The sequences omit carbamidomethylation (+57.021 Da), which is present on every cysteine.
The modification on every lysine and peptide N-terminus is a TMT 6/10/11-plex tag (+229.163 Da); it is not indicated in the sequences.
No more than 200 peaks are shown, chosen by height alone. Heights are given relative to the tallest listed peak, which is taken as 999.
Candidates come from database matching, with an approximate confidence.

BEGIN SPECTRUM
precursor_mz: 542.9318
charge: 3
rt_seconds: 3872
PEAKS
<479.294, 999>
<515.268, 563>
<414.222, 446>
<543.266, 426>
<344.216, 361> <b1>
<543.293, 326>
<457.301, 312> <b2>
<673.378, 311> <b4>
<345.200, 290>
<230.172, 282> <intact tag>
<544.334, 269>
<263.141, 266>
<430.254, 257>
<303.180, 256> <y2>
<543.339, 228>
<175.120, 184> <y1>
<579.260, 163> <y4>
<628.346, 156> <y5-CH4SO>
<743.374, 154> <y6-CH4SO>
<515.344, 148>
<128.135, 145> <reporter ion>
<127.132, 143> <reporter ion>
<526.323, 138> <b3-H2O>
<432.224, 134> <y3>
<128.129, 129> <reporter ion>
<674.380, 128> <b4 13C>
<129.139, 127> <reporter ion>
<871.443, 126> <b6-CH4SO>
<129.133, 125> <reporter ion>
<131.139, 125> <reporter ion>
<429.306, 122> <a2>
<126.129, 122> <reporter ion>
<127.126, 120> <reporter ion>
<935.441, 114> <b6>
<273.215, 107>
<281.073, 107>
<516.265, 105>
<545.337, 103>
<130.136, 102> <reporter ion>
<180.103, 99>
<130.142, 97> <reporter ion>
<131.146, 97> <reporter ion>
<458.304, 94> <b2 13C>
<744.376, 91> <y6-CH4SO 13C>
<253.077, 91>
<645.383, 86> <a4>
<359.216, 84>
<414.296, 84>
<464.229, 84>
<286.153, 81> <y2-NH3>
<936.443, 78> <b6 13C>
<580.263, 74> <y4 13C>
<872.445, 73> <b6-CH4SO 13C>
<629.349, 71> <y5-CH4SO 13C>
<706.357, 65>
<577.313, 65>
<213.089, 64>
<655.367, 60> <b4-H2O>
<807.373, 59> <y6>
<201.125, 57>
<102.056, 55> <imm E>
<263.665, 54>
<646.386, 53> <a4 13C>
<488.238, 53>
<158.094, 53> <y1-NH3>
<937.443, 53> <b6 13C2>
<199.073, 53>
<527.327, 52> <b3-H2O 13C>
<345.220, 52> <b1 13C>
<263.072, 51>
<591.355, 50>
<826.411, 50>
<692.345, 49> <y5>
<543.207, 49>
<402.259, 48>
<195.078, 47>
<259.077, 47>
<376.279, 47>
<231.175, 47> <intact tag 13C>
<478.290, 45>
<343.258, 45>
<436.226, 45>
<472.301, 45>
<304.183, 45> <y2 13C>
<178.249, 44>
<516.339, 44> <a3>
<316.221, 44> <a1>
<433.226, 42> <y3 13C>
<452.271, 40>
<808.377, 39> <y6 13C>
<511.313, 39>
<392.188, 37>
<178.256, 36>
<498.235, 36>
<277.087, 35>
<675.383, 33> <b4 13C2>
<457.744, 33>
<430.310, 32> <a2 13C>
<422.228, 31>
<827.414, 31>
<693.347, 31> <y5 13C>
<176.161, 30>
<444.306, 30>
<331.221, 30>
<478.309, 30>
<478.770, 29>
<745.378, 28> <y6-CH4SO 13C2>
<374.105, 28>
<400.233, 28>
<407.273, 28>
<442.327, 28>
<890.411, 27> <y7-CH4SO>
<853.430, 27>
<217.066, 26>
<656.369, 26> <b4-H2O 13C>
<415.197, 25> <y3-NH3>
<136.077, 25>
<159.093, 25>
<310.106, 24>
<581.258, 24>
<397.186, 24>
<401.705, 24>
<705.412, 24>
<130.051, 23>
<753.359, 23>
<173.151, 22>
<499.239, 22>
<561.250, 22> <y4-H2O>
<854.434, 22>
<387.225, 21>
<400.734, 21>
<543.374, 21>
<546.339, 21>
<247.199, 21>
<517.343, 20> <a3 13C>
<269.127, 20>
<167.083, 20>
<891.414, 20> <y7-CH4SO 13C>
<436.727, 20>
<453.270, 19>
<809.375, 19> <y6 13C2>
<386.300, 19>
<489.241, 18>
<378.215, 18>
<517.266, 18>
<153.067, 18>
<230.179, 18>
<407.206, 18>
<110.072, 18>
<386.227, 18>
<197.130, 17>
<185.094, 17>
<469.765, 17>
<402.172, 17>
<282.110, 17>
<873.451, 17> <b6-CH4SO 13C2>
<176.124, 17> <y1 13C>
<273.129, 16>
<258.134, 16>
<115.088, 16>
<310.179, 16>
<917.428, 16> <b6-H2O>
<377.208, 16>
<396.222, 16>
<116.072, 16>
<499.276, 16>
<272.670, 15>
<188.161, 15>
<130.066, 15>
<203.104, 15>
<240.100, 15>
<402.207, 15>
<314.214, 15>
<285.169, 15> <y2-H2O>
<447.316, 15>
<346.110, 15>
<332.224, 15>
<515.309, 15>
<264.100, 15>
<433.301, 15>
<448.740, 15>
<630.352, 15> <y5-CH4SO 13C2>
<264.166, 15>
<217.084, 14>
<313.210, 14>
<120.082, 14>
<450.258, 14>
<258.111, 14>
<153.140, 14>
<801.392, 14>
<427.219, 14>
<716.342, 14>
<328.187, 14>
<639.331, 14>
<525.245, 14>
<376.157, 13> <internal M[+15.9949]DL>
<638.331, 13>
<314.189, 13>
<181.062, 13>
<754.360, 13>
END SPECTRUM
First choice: NLSEM[+15.9949]DLM[+15.9949]EQR (secure, 99%)
Modifications: oxidation on M5 and oxidation on M8
Theoretical neutral mass: 1625.7592 Da
Precursor error: +8.8 ppm
Explained intensity: 43%
Backbone bonds with an ion: 9 of 10
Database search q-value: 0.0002
Protein: Glycerol-3-phosphate dehydrogenase [NAD(P)+] (gpsA, Q24VA4)
Protein's organism: Desulfitobacterium hafniense
Residues the ladder does not order: S3-E4

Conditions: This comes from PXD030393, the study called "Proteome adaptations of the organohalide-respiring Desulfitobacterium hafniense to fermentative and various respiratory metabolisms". This one is from Desulfitobacterium hafniense DCB-2. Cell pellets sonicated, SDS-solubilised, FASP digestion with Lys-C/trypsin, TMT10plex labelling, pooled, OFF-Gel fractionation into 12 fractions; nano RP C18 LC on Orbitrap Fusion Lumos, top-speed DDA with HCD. Conditions of this sample: strain: DCB-2; material: cells; extract: OFF-Gel peptide fraction; fraction: 01. Proteins were proteolysed with trypsin. The instrument was Orbitrap Fusion Lumos, and the fragmentation method was HCD.